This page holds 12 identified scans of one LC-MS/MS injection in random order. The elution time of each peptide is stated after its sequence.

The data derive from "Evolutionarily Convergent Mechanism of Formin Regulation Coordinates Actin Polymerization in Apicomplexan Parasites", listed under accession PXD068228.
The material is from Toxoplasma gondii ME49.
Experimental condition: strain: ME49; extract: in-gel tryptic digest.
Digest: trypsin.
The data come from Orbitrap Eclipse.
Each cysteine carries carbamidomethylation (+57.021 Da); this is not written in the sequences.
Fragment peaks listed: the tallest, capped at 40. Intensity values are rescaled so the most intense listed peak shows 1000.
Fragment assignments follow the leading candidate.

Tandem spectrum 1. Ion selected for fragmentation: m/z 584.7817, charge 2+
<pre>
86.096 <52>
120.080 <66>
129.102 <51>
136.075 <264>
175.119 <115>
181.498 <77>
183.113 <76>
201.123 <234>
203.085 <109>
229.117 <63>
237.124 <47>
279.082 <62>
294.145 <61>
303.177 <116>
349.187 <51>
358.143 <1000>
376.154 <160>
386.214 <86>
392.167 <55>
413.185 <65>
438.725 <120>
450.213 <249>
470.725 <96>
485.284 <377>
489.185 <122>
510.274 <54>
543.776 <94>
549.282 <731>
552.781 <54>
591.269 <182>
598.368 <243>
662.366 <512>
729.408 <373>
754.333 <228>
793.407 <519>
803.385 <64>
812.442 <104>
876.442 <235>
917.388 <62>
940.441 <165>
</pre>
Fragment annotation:
358.143,b3-H2O
549.282,y4
793.407,y6
662.366,y5
485.284,y4-CH4SO
729.408,y6-CH4SO
450.213,y3
598.368,y5-CH4SO
876.442,y7-CH4SO
201.123,a2
940.441,y7
376.154,b3
489.185,b4-H2O
438.725,y7-CH4SO(2+)
303.177,y2
175.119,y1
470.725,y7(2+)
386.214,y3-CH4SO
229.117,b2
279.082,M(ox)M internal
392.167,M(ox)MI internal
552.781,precursor-CH4SO(2+)
86.096,imm(L/I)
Peptide call: EVM(ox)MIVM(ox)QR
Estimated confidence: 99%
Retention time: 34.3 min

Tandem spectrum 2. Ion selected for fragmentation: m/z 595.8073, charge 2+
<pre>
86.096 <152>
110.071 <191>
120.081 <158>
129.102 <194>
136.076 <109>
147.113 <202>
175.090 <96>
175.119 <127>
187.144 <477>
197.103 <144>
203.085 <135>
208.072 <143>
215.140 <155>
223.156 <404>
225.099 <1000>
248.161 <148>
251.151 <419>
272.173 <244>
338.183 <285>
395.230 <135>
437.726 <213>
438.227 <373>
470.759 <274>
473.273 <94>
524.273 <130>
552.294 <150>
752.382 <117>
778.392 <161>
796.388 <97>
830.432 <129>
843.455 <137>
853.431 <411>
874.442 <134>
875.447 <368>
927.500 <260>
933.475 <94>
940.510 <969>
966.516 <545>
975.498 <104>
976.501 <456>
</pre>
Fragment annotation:
225.099,b2
966.516,y8
853.431,y7
338.183,b3
147.113,y1
129.102,y1-H2O
110.071,imm(H)
120.081,imm(F)
86.096,imm(L/I)
552.294,y9(2+)
248.161,y2
197.103,a2
395.230,y3
524.273,y4
752.382,y6
796.388,b7
Peptide call: SHLTLDEFTK
Estimated confidence: 99%
Retention time: 46.5 min

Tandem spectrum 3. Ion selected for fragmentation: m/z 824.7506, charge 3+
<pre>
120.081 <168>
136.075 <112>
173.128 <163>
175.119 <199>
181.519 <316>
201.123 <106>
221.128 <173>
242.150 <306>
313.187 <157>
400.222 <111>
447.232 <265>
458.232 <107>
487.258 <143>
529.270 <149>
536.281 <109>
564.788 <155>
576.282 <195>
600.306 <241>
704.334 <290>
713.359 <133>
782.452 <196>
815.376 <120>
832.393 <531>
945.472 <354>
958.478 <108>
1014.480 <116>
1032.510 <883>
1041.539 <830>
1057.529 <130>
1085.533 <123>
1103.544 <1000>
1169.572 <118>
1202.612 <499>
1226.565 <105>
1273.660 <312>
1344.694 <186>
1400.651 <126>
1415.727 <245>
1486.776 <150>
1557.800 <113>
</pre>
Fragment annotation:
1103.544,y11
1032.510,y10
832.393,y8
1202.612,y12
945.472,y9
1273.660,y13
242.150,b3
704.334,y7
447.232,y5
1415.727,y15
175.119,y1
1344.694,y14
173.128,SL-CO internal
313.187,b4
1486.776,y16
1057.529,b13
1085.533,y11-H2O
1557.800,y17
400.222,b5
201.123,SL internal
Peptide call: GAIASSASAAQAAAAAVASLQQEGGTGR
Estimated confidence: 99%
Retention time: 89.9 min

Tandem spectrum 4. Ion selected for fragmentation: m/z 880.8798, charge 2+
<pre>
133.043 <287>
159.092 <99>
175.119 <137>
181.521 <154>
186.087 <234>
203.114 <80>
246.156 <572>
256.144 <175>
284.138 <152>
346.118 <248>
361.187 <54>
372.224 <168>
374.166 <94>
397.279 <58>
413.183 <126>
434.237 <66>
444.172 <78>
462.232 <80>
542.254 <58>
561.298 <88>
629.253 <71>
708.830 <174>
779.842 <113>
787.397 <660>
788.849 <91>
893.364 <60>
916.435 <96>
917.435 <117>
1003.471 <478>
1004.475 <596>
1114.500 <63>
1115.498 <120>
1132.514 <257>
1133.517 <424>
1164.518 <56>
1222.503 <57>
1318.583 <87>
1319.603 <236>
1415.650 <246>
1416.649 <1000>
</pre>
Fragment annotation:
787.397,y7
1004.475,y9 isotope
246.156,y2
1003.471,y9
133.043,imm(C(cam))
1132.514,y10
346.118,b3
1415.650,y12
186.087,b2
256.144,PW-CO internal
284.138,PW internal
175.119,y1
413.183,PWE internal
1115.498,y10-NH3
159.092,imm(W)
916.435,y8
561.298,y5
1318.583,y11
462.232,y4
444.172,CPW internal
629.253,b5
1114.500,y10-H2O
361.187,y3
Peptide call: ANCPWESEPEVTDAR
Estimated confidence: 99%
Retention time: 53.5 min

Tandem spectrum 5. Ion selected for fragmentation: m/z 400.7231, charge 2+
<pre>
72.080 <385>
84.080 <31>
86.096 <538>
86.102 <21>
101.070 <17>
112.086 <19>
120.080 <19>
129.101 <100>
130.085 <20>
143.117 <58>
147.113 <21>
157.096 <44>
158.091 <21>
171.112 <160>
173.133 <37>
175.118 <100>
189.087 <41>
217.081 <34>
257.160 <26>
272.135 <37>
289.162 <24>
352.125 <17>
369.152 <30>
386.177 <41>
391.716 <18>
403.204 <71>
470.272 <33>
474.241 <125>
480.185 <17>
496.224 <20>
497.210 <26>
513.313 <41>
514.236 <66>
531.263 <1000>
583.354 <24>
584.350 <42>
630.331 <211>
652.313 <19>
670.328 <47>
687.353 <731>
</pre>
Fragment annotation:
531.263,y5
687.353,y7
86.096,imm(L/I)
72.080,imm(V)
630.331,y6
171.112,b2
474.241,y4
175.118,y1
129.101,GV-CO internal
403.204,y3
514.236,y5-NH3
143.117,a2
670.328,y7-NH3
157.096,GV internal
386.177,y3-NH3
272.135,y2-NH3
289.162,y2
158.091,y1-NH3
112.086,imm(R-NH3)
391.716,precursor-H2O(2+)
Peptide call: LGVGANNR
Estimated confidence: 99%
Retention time: 13.5 min

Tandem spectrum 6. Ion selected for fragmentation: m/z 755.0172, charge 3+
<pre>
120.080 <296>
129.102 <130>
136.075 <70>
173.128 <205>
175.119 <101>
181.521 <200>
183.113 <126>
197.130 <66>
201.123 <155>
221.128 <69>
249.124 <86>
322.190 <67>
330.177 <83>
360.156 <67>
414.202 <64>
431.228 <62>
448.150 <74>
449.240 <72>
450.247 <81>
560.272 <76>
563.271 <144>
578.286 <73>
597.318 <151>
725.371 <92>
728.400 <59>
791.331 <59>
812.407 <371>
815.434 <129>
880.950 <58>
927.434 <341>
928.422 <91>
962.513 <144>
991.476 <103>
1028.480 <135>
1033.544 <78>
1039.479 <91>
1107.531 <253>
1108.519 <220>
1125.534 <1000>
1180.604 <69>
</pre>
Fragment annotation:
1125.534,y9
812.407,y6
927.434,y7
120.080,imm(F)
1107.531,y9-H2O
173.128,a2
201.123,b2
597.318,y4
563.271,y9(2+)
1028.480,y8
183.113,b2-H2O
991.476,b9
175.119,y1
725.371,y5
249.124,TF internal
450.247,y3
560.272,b5-H2O
448.150,DGQM(ox) internal
578.286,b5
449.240,b4
221.128,TF-CO internal
322.190,y2
414.202,LDGQ internal
431.228,b4-H2O
Peptide call: VTFTELDGQM(ox)PTDSQFQFR
Estimated confidence: 99%
Retention time: 82.9 min

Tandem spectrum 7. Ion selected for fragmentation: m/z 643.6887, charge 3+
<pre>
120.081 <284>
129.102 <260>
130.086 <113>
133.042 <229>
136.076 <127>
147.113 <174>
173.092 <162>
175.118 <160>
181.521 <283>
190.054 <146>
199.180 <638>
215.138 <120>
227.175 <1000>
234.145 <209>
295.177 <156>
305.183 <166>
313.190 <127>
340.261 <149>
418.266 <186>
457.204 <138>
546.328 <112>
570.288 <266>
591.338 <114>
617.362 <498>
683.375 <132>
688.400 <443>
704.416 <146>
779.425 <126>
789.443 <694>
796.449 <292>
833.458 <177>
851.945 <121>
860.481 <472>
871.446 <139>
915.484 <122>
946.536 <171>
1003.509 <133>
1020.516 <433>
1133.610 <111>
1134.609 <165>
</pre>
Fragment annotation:
227.175,b2
789.443,y8
199.180,a2
617.362,y6
860.481,y9
688.400,y7
1020.516,y10
796.449,b8
570.288,PSNSAL internal
129.102,y1-H2O
133.042,imm(C(cam))
234.145,y2
418.266,y4
147.113,y1
305.183,y3
173.092,AT internal
340.261,b3
457.204,PSNSA internal
313.190,AQL internal
779.425,b8-NH3
851.945,y17(2+)
130.086,y1-NH3
546.328,y5
1133.610,y11
Peptide call: ILLPSNSALCATAAQLASK
Estimated confidence: 99%
Retention time: 87.0 min

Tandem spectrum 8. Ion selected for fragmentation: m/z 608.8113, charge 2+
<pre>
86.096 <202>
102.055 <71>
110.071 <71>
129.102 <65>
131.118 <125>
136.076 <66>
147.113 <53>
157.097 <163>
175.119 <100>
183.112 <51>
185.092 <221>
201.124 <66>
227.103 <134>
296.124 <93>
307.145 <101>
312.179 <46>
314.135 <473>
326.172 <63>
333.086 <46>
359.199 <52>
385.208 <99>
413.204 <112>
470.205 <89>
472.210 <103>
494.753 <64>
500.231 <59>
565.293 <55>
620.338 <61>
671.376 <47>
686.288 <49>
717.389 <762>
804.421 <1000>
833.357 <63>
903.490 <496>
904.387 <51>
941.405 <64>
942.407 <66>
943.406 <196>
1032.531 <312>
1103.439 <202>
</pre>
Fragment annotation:
804.421,y8
717.389,y7
903.490,y9
314.135,b3
1032.531,y10
185.092,b2
157.097,a2
227.103,PE internal
413.204,b4
175.119,y1
385.208,a4
296.124,b3-H2O
102.055,imm(E)
326.172,PEV internal
620.338,y6
500.231,b5
565.293,y11(2+)
359.199,y7(2+)
Peptide call: SPEVSPSTASVR
Estimated confidence: 99%
Retention time: 23.8 min

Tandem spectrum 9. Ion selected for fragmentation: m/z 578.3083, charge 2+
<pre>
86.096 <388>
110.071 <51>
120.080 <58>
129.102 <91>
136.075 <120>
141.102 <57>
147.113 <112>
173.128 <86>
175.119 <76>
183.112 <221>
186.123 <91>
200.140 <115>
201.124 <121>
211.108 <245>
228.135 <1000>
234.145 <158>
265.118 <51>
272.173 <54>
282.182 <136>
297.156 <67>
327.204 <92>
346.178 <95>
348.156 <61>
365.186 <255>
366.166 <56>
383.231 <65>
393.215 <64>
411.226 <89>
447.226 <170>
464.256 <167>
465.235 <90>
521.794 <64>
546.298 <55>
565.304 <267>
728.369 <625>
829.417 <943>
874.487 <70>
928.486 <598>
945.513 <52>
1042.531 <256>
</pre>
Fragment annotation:
228.135,b2
829.417,y7
728.369,y6
928.486,y8
86.096,imm(L/I)
565.304,y5
1042.531,y9
365.186,y3
211.108,b2-NH3
183.112,VT-H2O internal
447.226,y4-NH3
464.256,y4
234.145,y2
201.124,VT internal
136.075,imm(Y)
200.140,a2
147.113,y1
327.204,b3
129.102,y1-H2O
465.235,VTYT internal
411.226,b4-NH3
173.128,VT-CO internal
348.156,y3-NH3
366.166,TYT internal
265.118,TY internal
Peptide call: LNVTYTVMSK
Estimated confidence: 99%
Retention time: 51.8 min

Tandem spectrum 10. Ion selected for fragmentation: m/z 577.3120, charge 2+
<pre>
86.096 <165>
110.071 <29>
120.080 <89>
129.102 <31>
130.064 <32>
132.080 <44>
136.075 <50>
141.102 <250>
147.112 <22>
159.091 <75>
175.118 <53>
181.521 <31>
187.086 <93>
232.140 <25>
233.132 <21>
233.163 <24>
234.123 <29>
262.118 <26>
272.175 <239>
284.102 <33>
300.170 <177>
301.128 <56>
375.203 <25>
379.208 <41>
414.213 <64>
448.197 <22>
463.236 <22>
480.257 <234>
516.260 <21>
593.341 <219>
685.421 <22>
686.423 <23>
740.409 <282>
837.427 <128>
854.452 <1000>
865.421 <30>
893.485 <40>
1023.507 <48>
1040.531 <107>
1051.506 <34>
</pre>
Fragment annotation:
854.452,y7
740.409,y6
272.175,a2
480.257,y4
593.341,y5
300.170,b2
86.096,imm(L/I)
837.427,y7-NH3
1040.531,y8
120.080,imm(F)
159.091,imm(W)
414.213,b3
301.128,WN internal
175.118,y1
1023.507,y8-NH3
379.208,y3
234.123,NF-CO internal
262.118,NF internal
375.203,NFI internal
232.140,y2
448.197,WNF internal
Peptide call: LWNFITFGR
Estimated confidence: 99%
Retention time: 96.2 min

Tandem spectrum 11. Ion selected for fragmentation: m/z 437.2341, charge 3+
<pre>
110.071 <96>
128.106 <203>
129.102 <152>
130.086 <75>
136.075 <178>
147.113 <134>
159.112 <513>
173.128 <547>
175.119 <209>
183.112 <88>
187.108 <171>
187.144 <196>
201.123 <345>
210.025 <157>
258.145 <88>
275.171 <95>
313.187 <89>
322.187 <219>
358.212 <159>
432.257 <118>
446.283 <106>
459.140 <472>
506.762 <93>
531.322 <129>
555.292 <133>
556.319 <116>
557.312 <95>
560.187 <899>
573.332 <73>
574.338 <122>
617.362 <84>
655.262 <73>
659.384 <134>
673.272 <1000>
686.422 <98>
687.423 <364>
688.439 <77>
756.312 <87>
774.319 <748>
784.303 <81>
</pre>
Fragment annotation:
173.128,a2
201.123,b2
175.119,y1
659.384,y6
555.292,y10(2+)
531.322,y5
432.257,y4
110.071,imm(H)
506.762,y9(2+)
258.145,VAS internal
183.112,b2-H2O
Peptide call: ISPTDHQVASVR
Estimated confidence: 99%
Retention time: 20.1 min

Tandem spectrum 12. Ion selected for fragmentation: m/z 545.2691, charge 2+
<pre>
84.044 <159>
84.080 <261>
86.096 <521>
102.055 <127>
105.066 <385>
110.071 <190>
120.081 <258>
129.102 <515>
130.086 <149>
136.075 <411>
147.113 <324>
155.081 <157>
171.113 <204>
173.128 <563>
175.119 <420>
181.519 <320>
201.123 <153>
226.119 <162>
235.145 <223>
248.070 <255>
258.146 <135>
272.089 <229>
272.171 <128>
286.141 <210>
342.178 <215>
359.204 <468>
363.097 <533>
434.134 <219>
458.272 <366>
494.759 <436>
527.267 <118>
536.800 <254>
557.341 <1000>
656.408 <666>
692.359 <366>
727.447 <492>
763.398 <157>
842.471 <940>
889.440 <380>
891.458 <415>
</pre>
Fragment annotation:
557.341,y5
842.471,y8
656.408,y6
363.097,b3
727.447,y7
359.204,y3
175.119,y1
458.272,y4
248.070,b2
434.134,b4
342.178,y3-NH3
286.141,DAV internal
171.113,AV internal
Peptide call: SCDAVVVPSR
Estimated confidence: 90%
Retention time: 27.1 min